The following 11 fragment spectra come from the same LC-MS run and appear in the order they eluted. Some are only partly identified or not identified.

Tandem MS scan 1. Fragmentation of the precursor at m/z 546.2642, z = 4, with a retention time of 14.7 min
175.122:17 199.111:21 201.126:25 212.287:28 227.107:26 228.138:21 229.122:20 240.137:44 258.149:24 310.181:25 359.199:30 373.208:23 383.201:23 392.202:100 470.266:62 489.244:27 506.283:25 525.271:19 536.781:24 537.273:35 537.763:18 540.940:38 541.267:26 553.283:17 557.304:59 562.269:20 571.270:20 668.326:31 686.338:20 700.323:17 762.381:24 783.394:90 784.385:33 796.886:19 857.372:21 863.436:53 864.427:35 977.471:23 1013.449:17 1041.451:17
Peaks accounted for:
373.208: y3
470.266: y4
557.304: y5
686.338: y6
783.394: y7
392.202: y7++
258.149: b2
359.199: b3
571.270: b10++
700.323: b12++
668.326: y6-H2O
383.201: y7-H2O++
240.137: b2-H2O
525.271: b5-H2O
562.269: b10-H2O++
199.111: int TP
227.107: int EP
First choice: EKTPSPKEEDEEPESPPEK [90%]
PTMs: none
Calculated monoisotopic mass: 2180.9961 Da
Precursor error: +14.5 ppm
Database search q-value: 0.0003
Protein's organism: Homo sapiens

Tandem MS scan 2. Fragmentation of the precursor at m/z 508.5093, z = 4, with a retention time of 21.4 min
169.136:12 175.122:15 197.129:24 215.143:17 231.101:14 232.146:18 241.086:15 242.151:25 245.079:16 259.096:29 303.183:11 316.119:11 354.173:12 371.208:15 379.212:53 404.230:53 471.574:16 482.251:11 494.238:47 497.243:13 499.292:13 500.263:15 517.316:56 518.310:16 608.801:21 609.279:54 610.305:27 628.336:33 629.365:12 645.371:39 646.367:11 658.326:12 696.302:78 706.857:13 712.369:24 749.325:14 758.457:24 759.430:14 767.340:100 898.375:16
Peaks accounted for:
712.369: y6
658.326: y11++
706.857: y12++
471.574: y12+++
497.243: y4-NH3
215.143: a2
First choice: ELFQTPVC(cam)TDKPTTHEK [60%]; else something else [40%]

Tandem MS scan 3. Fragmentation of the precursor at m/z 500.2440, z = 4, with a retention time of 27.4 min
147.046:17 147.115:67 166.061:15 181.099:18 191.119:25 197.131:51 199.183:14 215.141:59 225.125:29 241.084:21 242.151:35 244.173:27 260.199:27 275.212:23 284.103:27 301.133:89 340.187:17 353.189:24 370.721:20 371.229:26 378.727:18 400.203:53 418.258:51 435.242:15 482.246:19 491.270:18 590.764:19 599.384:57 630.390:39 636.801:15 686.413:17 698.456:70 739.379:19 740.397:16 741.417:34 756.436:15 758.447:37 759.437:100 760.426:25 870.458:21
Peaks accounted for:
147.115: y1
275.212: y2
760.426: y6
870.458: y7-H2O
First choice: YQEEFEHFQQELDKK [60%]; else something else [40%]

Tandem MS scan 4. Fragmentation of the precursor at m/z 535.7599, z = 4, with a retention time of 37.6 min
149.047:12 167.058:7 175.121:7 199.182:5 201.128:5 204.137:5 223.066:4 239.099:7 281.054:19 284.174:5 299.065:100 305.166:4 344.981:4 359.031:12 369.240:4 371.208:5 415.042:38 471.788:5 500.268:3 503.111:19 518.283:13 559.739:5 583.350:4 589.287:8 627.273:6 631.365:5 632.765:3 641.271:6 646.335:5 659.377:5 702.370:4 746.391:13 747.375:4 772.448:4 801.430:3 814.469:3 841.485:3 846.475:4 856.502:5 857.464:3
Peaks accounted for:
284.174: y2
371.208: y3
518.283: y4
631.365: y5
746.391: y6
559.739: b10++
641.271: b11++
500.268: y4-H2O
632.765: b11-NH3++
First choice: GDSKKDDEENYLDLFSHK [90%]
PTMs: none
Calculated monoisotopic mass: 2138.9756 Da
Precursor error: +16.3 ppm
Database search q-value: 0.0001
Protein's organism: Homo sapiens

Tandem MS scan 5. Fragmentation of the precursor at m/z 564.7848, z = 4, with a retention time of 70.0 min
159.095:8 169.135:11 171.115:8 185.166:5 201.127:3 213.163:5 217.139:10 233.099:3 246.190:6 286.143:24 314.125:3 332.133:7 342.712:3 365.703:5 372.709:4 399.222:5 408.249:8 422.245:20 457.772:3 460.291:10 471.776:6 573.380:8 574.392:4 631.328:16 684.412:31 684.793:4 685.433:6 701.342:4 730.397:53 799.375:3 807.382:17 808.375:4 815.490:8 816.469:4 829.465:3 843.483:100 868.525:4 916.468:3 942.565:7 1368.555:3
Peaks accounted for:
799.375: y7
701.342: y13++
807.382: y15++
217.139: a2
First choice: IMGLDLPDGGHLTHGYMSDVK [60%]; else something else [40%]

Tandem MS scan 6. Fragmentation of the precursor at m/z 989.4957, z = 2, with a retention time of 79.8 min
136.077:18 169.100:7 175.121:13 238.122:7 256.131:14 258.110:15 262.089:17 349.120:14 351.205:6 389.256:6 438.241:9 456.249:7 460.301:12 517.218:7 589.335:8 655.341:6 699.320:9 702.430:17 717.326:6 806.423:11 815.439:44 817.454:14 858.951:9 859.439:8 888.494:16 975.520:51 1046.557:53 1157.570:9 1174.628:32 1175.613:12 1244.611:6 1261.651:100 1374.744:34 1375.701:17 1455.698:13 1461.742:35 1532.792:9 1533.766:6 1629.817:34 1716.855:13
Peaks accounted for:
175.121: y1
389.256: y3
460.301: y4
589.335: y5
702.430: y6
817.454: y7
888.494: y8
975.520: y9
1046.557: y10
1174.628: y11
1261.651: y12
1374.744: y13
1461.742: y14
1532.792: y15
1629.817: y16
815.439: y16++
1716.855: y17
858.951: y17++
262.089: b2
349.120: b3
517.218: b5
717.326: b7
1157.570: y11-NH3
1244.611: y12-NH3
806.423: y16-H2O++
699.320: b7-H2O
169.100: int PA
238.122: int SPA-H2O
256.131: int SPA
456.249: int PASLS
First choice: TC(cam)SPASLSQASADLEATLR [99%]
PTMs: carbamidomethylation on C2
Calculated monoisotopic mass: 1976.9473 Da
Precursor error: +14.9 ppm
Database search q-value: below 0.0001
Protein's organism: Homo sapiens

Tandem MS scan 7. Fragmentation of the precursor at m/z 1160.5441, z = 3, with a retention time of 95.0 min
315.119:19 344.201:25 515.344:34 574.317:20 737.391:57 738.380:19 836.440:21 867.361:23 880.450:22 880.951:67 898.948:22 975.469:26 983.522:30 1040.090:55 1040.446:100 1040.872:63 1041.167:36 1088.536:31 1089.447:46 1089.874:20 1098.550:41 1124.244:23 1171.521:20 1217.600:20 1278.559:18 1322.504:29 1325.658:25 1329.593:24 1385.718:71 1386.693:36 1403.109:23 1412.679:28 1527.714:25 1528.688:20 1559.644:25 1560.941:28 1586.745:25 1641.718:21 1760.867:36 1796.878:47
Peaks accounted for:
975.469: y9
1088.536: y10
1217.600: y11
1385.718: y13
1586.745: y15
1796.878: y17
898.948: y17++
1278.559: y23++
344.201: b3-H2O
First choice: ITFPGC(cam)FTNTC(cam)C(cam)SHPLSNPAELEESDALGVR [60%]; else something else [40%]

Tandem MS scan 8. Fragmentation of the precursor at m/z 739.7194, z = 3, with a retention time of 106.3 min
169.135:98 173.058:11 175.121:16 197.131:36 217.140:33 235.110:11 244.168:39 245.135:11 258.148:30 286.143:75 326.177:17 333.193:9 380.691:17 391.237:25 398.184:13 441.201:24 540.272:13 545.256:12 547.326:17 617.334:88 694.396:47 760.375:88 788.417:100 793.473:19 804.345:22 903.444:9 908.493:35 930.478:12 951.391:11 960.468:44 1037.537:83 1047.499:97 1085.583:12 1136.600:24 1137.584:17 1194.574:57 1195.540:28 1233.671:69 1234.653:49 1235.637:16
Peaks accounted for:
175.121: y1
760.375: y6
380.691: y6++
930.478: y8
173.058: b2
1085.583: b10
First choice: GDC(cam)TVLKPTLMAAVPEIMDR [90%]
PTMs: carbamidomethylation on C3
Calculated monoisotopic mass: 2216.1003 Da
Precursor error: +16.2 ppm
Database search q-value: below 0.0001
Protein's organism: Homo sapiens

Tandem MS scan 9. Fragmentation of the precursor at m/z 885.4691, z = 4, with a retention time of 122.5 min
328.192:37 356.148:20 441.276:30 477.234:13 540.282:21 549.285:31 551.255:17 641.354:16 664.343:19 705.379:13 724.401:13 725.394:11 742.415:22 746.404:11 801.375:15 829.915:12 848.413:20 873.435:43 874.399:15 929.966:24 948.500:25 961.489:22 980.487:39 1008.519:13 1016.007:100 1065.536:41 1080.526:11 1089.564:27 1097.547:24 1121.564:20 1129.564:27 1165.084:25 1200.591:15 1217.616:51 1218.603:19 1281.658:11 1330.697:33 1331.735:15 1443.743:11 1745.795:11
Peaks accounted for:
551.255: y5
664.343: y6
948.500: y9
725.394: b7
1080.526: b10
746.404: b14++
829.915: y16-NH3++
873.435: y17-NH3++
929.966: y18-NH3++
980.487: y19-NH3++
1016.007: y20-NH3++
1065.536: y21-NH3++
1129.564: y22-NH3++
1165.084: y23-NH3++
356.148: int PEE
First choice: (pyro)-QSKPVTTPEEIAQVATISANGDKEIGNIISDAMK [60%]; else something else [40%]
Likely co-fragmented peptide: IDVLLQQIEELGSEGK (2+), giving b3 328.192, b4 441.276, y5 477.234, y8 848.413, y10 1089.564, y11 1217.616, y12 1330.697

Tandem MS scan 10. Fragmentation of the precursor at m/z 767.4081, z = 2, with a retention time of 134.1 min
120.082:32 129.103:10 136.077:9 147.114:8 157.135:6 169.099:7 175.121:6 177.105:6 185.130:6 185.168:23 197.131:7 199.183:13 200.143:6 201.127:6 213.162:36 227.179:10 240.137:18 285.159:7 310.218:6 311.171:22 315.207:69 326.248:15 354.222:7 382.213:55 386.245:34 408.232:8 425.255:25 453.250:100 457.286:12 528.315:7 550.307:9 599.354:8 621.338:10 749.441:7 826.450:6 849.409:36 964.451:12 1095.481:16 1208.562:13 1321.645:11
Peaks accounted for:
147.114: y1
849.409: y7
1095.481: y9
1208.562: y10
1321.645: y11
213.162: b2
326.248: b3
129.103: y1-H2O
185.168: a2
120.082: imm(F)
First choice: VIILMDPFDDDLK [90%]
PTMs: none
Calculated monoisotopic mass: 1532.7796 Da
Precursor error: +14.3 ppm
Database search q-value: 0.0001
Protein's organism: Homo sapiens

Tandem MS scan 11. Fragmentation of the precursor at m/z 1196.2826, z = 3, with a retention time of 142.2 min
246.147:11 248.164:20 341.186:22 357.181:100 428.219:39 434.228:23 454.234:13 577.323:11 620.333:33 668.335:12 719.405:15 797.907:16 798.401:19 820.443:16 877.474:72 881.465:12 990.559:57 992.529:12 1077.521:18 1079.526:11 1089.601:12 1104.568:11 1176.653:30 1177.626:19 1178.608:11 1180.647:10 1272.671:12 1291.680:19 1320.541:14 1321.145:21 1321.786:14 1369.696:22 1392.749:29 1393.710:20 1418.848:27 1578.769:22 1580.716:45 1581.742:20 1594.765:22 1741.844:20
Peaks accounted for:
248.164: y2
434.228: y4
620.333: y6
719.405: y7
820.443: y8
877.474: y9
990.559: y10
1089.601: y11
1176.653: y12
1291.680: y13
1392.749: y14
1741.844: y16
357.181: b3
428.219: b4
1077.521: b11-H2O
454.234: int PDGLA
First choice: DIQAPDGLAVDWIHSNIYWTDSVLGTVSVADTK [90%]
PTMs: none
Calculated monoisotopic mass: 3585.7627 Da
Precursor error: +17.6 ppm
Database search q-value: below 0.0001
Protein's organism: Homo sapiens

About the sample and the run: The sample is from Homo sapiens. Recorded for this sample: strain: HK-2; material: cells. The proteins underwent trypsin digestion. Instrument: Q Exactive; fragmentation: HCD.